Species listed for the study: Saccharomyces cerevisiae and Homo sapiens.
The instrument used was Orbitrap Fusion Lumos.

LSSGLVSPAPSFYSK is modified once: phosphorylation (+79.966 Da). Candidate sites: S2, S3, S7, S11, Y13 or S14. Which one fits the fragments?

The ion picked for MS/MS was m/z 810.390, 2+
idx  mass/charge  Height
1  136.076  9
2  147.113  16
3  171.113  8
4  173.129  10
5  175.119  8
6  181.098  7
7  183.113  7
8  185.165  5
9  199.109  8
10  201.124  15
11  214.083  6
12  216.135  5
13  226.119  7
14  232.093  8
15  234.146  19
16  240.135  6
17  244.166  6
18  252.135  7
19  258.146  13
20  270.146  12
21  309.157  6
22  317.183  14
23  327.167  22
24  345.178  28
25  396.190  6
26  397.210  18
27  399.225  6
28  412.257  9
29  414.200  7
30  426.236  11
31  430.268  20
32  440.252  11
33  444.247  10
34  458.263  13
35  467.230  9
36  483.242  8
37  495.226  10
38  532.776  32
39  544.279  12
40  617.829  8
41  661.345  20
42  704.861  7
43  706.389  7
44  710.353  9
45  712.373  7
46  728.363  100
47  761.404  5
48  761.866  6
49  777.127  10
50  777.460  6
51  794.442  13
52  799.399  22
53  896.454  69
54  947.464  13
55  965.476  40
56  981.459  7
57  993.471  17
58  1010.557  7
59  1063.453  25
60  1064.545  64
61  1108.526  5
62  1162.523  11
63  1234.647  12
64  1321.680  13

S7 accounts for b4 at 345.178, b5 at 458.263 and y9 at 1063.453, which S3 cannot do. The site that agrees with y6 at 728.363, y7 at 799.399 and y8 at 896.454 is S7 and not S11. Putting the modification on S7 matches b2 at 201.124, b4 at 345.178 and y9 at 1063.453; putting it on S2 does not. The modification is assigned to S7: LSSGLVS[Phospho]PAPSFYSK.

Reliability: secure
Marked peaks: y1 at 147.113; y2 at 234.146; y3 at 397.210; y4 at 544.279; y6 at 728.363; y7 at 799.399; y8 at 896.454; y9 at 1063.453; y10 at 1162.523; b2 at 201.124; b4 at 345.178; b5 at 458.263; y2-H2O at 216.135; y9-H3PO4 at 965.476; y9-H3PO4++ at 483.242; y10-H3PO4 at 1064.545; y10-H3PO4++ at 532.776; y12-H3PO4 at 1234.647; y12-H3PO4++ at 617.829; y13-H3PO4 at 1321.680; y13-H3PO4++ at 661.345; y14-H3PO4++ at 704.861; b2-H2O at 183.113; b3-H2O at 270.146; b4-H2O at 327.167; b5-H2O at 440.252; b9-H3PO4 at 794.442; a2 at 173.129; a4 at 317.183; a5 at 430.268; parent-H3PO4++ at 761.404; internal GL at 171.113; internal SSG-H2O at 214.083; internal SSG at 232.093; internal SGL-H2O at 240.135; internal SGL at 258.146; internal PSFY at 495.226; Imm-Y at 136.076